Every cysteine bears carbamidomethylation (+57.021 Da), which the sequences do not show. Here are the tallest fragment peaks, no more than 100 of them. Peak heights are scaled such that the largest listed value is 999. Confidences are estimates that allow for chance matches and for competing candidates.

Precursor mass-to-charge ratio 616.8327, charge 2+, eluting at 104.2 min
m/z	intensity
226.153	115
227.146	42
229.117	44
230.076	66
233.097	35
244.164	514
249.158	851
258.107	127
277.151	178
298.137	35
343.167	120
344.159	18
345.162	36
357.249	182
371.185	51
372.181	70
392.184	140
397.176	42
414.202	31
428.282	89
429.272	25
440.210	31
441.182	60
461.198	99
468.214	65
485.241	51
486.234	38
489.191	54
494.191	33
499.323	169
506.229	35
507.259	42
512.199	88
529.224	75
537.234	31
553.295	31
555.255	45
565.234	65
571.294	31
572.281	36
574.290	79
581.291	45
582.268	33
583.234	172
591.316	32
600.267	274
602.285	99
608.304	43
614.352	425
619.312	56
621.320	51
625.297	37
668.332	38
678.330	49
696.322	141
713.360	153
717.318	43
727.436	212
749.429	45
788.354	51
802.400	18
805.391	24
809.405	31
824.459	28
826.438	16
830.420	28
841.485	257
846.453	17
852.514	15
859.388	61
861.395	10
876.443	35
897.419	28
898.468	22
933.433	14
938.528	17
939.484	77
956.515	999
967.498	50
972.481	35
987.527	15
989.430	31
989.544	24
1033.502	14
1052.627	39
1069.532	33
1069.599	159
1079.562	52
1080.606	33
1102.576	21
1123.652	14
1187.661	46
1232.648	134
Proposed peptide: YLDNLDAALPK
Estimated confidence: 0.99
Modifications: none; Elemental formula: C56H89N13O18; Calculated mass: 1231.6449 Da; Precursor mass error: +4.9 ppm; Explained intensity: 62%; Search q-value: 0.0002; Precursor neutral mass: 1231.651 Da
Assignments: 229.12 = LD internal, 230.08 = DN internal, 244.16 = y2, 249.16 = a2, 258.11 = DAA internal, 277.15 = b2, 357.25 = y3, 392.18 = b3, 414.20 = NLDA internal, 428.28 = y4, 489.19 = b4-NH3, 499.32 = y5, 506.23 = b4, 591.32 = a5, 602.29 = b5-NH3, 614.35 = y6, 619.31 = b5, 717.32 = b6-NH3, 727.44 = y7, 788.35 = b7-NH3, 824.46 = y8-NH3, 841.49 = y8, 859.39 = b8-NH3, 939.48 = y9-NH3, 956.52 = y9, 972.48 = b9-NH3, 1069.53 = b10-NH3, 1069.60 = y10, 1232.65 = precursor

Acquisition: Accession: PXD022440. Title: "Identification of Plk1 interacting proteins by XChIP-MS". Sampled organism(s): Xenopus laevis. The study asks which chromatin-bound and nuclear proteins interact with Polo-like kinase 1 during unperturbed DNA replication in Xenopus egg extracts. Sperm nuclei replicated in extract for 15 or 60 minutes were cross-linked, their chromatin was sheared, and it was immunoprecipitated with anti-Plk1 or pre-immune control serum before shotgun proteomics. The sample: material: chromatin immunoprecipitate from sperm nuclei replicated in egg extract; extract: formaldehyde cross-linked chromatin immunoprecipitation, in-gel tryptic digest. Protein cleavage by trypsin. Source instrument: TripleTOF 4600.